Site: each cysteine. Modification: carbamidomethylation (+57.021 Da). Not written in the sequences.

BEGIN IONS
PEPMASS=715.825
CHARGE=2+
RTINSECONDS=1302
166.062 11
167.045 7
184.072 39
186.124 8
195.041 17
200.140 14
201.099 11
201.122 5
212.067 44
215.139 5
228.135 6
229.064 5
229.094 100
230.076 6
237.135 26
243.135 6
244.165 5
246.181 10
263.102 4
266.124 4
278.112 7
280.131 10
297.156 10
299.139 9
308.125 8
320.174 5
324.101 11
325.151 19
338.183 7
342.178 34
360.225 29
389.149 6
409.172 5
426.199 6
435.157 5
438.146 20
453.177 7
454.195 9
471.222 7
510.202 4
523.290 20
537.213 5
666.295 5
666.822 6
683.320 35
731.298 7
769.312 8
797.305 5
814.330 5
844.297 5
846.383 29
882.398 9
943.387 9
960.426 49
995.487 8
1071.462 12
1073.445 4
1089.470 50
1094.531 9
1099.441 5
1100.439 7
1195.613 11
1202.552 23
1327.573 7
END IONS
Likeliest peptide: NNLENYCYNVK 99%
Explained intensity: 64%; Cleavages seen: 8 of 10; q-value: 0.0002; Measured neutral mass: 1429.635 Da; Order not fixed by the main ion series: V10-K11
Fragment matches:
- 246.181: y2+
- 360.225: y3+
- 523.290: y4+
- 683.320: y5+
- 846.383: y6+
- 960.426: y7+
- 1089.470: y8+
- 1202.552: y9+
- 229.094: b2+
- 342.178: b3+
- 471.222: b4+
- 666.295: y5-NH3+
- 1071.462: y8-H2O+
- 212.067: b2-NH3+
- 325.151: b3-NH3+
- 454.195: b4-NH3+
- 731.298: b6-NH3+
- 201.099: a2+
- 200.140: internal-NL-CO
- 215.139: internal-LE-CO
- 228.135: internal-NL
- 243.135: internal-LE
- 278.112: internal-NY
- 324.101: internal-YC
- 438.146: internal-NYC
- 537.213: internal-CYNV

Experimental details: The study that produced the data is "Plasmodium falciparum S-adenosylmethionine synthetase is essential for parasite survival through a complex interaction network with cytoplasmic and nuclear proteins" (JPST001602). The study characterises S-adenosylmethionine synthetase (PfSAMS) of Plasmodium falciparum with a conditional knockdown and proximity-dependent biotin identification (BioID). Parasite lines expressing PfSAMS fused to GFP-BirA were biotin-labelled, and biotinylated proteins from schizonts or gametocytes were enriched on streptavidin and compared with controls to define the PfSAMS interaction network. Sample details: organism: Plasmodium falciparum; strain: NF54; extract: streptavidin pull-down of biotinylated proteins; method: nanoLC-MS/MS Orbitrap Exploris 480 DDA positive mode. The protease here was trypsin. Fragmented using HCD.